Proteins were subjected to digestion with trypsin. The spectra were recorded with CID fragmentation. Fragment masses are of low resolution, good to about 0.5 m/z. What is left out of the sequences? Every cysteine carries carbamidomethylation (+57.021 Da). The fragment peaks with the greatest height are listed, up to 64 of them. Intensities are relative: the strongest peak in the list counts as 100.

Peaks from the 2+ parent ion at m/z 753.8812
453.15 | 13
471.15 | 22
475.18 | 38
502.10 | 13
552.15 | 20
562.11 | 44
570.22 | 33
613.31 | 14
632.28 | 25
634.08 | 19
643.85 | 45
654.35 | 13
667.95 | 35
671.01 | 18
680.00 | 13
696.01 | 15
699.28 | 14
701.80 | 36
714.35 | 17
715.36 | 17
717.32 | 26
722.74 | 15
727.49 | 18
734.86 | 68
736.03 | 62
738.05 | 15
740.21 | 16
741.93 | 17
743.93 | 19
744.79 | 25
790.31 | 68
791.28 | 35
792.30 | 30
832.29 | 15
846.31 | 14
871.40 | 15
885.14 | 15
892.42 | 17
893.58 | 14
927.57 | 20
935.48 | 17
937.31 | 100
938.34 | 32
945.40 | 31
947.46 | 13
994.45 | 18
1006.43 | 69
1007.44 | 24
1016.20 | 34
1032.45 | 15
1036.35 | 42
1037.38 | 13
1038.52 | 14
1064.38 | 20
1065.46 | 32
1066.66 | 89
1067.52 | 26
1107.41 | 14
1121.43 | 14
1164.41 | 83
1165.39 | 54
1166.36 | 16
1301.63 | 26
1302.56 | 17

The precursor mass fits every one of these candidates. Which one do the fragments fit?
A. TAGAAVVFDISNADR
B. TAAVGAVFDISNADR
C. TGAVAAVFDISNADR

TAAVGAVFDISNADR, labeled B. Per candidate, the matched b and y ions number 12 for A, 15 for B and 12 for C.

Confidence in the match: 0.99
Interpreted peaks: y8 = 937.31; y11 = 1164.41; y7 = 790.31; y11 iso1 = 1165.39; y5 = 562.11; y9 = 1036.35; y4 = 475.18; y7 iso1 = 791.28; y13^2 = 667.95; b7 = 570.22; y8 iso1 = 938.34; b10 = 945.40; b8 = 717.32; p-H2O^2 = 744.79; y12^2 = 632.28; b6 = 471.15; b7-H2O = 552.15; b9 = 832.29; b11 = 1032.45; b8-H2O = 699.28; y10 = 1107.41; b6-H2O = 453.15; y9 iso1 = 1037.38